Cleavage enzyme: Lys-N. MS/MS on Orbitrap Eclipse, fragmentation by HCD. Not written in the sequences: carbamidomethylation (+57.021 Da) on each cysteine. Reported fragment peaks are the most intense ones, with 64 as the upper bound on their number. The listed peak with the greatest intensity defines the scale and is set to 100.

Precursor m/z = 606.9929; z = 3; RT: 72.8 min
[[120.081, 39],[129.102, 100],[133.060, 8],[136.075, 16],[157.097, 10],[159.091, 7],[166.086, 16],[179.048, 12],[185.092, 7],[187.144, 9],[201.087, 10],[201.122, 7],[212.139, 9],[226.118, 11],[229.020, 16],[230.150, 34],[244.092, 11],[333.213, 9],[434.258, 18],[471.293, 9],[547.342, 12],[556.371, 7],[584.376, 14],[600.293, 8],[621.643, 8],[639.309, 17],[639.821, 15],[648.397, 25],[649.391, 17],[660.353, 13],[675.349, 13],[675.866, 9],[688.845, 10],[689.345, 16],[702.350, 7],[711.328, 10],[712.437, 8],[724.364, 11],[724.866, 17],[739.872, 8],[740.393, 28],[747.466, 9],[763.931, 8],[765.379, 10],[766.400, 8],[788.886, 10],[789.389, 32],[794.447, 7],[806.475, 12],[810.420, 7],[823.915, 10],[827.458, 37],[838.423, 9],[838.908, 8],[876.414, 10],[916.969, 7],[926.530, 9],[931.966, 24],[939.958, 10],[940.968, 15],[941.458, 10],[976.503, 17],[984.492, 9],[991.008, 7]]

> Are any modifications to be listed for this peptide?
No modification to report.

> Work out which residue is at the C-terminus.
F, phenylalanine.

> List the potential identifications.
KTQLLQDVQDENKLF (99%)

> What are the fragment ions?
120.081,imm F
166.086,y(1)
212.139,b(2)-H2O
230.150,b(2)
471.293,b(4)
584.376,b(5)
712.437,b(6)
765.379,y(6)
827.458,b(7)
876.414,y(7)-NH3
926.530,b(8)

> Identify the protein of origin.
Kinectin (KTN1, Q86UP2), residues 959 to 973.

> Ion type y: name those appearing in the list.
y1 and y6.

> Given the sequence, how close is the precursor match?
+2.5 ppm, based on a calculated m/z of 606.9914.

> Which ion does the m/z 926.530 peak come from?
The peak at m/z 926.530 belongs to b(8), i.e. the first 8 residues (KTQLLQDV), charge 1+.